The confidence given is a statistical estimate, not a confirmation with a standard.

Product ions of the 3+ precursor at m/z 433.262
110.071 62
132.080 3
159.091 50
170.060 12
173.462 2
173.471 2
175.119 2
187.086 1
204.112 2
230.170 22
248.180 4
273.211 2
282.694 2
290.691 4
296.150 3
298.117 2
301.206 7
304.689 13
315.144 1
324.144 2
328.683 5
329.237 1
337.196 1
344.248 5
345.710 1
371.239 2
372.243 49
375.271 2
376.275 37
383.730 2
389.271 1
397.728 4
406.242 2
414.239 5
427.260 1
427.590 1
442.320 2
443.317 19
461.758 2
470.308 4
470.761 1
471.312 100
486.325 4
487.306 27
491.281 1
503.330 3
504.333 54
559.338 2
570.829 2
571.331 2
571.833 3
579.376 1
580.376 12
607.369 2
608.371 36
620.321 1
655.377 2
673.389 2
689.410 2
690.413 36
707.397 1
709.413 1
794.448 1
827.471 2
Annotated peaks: 110.071 [imm. H], 159.091 [imm. W], 230.170 [whole tag], 273.211 [a_1], 296.150 [internal HW-CO], 301.206 [b_1], 304.689 [b_4^2], 315.144 [internal WQ], 324.144 [internal HW], 337.196 [y_3-NH3^2], 344.248 [a_2], 345.710 [y_3^2], 372.243 [b_2], 376.275 [y_1], 397.728 [b_5^2], 414.239 [y_4^2], 427.260 [parent-H2O^3], 427.590 [parent-NH3^3], 443.317 [a_3], 461.758 [b_6^2], 471.312 [b_3], 486.325 [y_2-H2O], 487.306 [y_2-NH3], 504.333 [y_2], 580.376 [a_4], 608.371 [b_4], 673.389 [y_3-NH3], 690.413 [y_3], 794.448 [b_5], 827.471 [y_4]
Call: (tmt)-AAVHWQK(tmt)
Estimated confidence: 99%
Lower-ranked matches: -
Molecular formula: C55[13C]8H98N14[15N]2O13
Matched intensity: 87%
Cleavages seen: 6 of 6
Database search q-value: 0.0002
Taxon: Chaetomium thermophilum

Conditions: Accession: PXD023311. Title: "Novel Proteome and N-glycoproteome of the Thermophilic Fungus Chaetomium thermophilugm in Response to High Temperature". The origin of the sample is Thermochaetoides thermophila. Sample details: strain: CGMCC 3.17990; material: mycelium; medium: CCM medium; time: 3 days growth; temperature: 30, 50 and 55 °C mixed in one TMT set; fraction: 3. Cleavage enzyme: trypsin. Spectra from Q Exactive Plus, fragmentation method HCD.